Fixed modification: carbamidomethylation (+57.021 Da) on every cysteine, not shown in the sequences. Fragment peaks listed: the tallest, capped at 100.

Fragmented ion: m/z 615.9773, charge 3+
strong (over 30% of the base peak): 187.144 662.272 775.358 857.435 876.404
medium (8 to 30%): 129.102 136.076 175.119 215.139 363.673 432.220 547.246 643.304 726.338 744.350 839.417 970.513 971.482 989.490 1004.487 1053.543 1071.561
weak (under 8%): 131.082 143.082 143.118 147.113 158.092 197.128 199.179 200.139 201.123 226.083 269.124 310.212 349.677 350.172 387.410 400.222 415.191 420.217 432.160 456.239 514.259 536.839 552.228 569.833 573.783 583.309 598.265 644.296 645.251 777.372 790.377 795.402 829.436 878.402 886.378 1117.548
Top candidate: KAAENETLLTLDDQER (99%)
Mods: none
Chemical formula: C76H128N22O31
Backbone bonds with an ion: 12 of 15
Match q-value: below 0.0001
Source protein: Phenylalanine--tRNA ligase beta subunit (pheT, A0ABM5LZQ7)
Residues: 289-304
Observed mass: 1844.910 Da
Annotation:
662.272 → y5+
876.404 → y7+
775.358 → y6+
857.435 → b8+
187.144 → TL-CO internal
547.246 → y4+
744.350 → b7+
432.220 → y3+
989.490 → y8+
175.119 → y1+
726.338 → b7-H2O+
971.482 → y8-H2O+
643.304 → b6+
363.673 → b7-H2O++
970.513 → b9+
215.139 → TL internal
1071.561 → b10+
839.417 → b8-H2O+
829.436 → a8+
415.191 → y3-NH3+
197.128 → TL-H2O internal
158.092 → y1-NH3+
400.222 → b4+
420.217 → b8-H2O++
645.251 → y5-NH3+
514.259 → b5+
143.082 → AA internal
200.139 → b2+

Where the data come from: Source organism: Bacillus atrophaeus ATCC 9372. Experimental condition: strain: ATCC 9372; material: spores; extract: SDS-PAGE single band, trypsin digest. The proteins were cleaved with trypsin. These spectra were measured on Q Exactive HF.